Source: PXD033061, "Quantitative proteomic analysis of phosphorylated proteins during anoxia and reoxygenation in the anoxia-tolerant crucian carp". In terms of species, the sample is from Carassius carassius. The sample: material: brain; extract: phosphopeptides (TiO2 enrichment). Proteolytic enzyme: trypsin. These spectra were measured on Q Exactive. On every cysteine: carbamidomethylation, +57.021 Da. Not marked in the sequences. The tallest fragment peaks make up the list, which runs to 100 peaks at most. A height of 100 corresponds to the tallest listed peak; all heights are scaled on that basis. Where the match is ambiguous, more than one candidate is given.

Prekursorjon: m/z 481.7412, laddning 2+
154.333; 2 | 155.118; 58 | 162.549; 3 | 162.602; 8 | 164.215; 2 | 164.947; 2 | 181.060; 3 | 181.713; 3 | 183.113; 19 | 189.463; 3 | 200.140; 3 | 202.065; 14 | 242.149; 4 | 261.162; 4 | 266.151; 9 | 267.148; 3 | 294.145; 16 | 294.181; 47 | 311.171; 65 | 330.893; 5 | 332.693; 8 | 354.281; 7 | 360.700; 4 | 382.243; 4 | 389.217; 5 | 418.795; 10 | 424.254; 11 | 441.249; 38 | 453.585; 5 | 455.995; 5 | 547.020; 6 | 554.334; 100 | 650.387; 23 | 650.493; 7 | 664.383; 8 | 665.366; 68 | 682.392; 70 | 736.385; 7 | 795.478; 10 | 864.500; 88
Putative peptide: S[+79.9663]LQLFFK (prob. 0.99)
Modifications: phosphorylation on S1
Elemental formula: C44H68N9O13P
Calculated monoisotopic mass: 961.4674 Da
Precursor mass error: +0.4 ppm
Neutral mass: 961.468 Da
Cleavage: one end was not made by the enzyme
Interpreted peaks: 183.113 -> b2-H3PO4 | 242.149 -> internal-LQ | 261.162 -> internal-LF | 294.181 -> y2 | 311.171 -> b3-H3PO4 | 389.217 -> internal-QLF | 424.254 -> b4-H3PO4 | 441.249 -> y3 | 554.334 -> y4 | 665.366 -> y5-NH3 | 682.392 -> y5 | 795.478 -> y6